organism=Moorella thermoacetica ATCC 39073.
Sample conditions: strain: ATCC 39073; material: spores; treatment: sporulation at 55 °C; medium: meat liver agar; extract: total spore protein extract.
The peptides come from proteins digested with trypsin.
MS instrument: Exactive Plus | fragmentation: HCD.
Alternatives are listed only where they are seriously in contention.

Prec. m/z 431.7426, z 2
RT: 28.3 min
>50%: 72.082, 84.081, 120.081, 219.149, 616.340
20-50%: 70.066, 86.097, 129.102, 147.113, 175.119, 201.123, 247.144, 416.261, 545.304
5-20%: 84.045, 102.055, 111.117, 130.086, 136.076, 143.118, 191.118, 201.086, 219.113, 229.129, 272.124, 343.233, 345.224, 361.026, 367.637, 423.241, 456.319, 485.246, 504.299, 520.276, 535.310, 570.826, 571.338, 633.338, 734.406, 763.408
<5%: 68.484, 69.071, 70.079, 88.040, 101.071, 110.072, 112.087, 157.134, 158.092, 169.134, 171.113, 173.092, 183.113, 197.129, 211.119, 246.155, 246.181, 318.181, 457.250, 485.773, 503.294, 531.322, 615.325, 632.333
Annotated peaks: imm V = 72.082, imm E-H2O = 84.045, imm E = 102.055, imm R-NH3 = 112.087, imm F = 120.081, int AV-CO = 143.118, y1-NH3 = 158.092, int AV = 171.113, int AE-CO = 173.092, y1 = 175.119, int FA-CO = 191.118, int AE = 201.086, int FA = 219.113, a2 = 219.149, y2-NH3 = 229.129, y2 = 246.155, b2 = 247.144, int AEA = 272.124, b3 = 318.181, y3 = 345.224, y4 = 416.261, y5 = 545.304, y6 = 616.340, y7 = 763.408
Peptide candidates:
1. VFAEAVAR | almost certain, 99%
Formula: C39H63N11O11
Calculated monoisotopic mass: 861.4709 Da
Precursor error: -0.2 ppm
Intensity explained: 58%
Measured neutral mass: 861.471 Da
Likely also present: KYDLPVK/2 at m/z 431.76, with y1 = 147.113, y2 = 246.181, y3 = 343.233, y4 = 456.319, b4 = 520.276, y6 = 734.406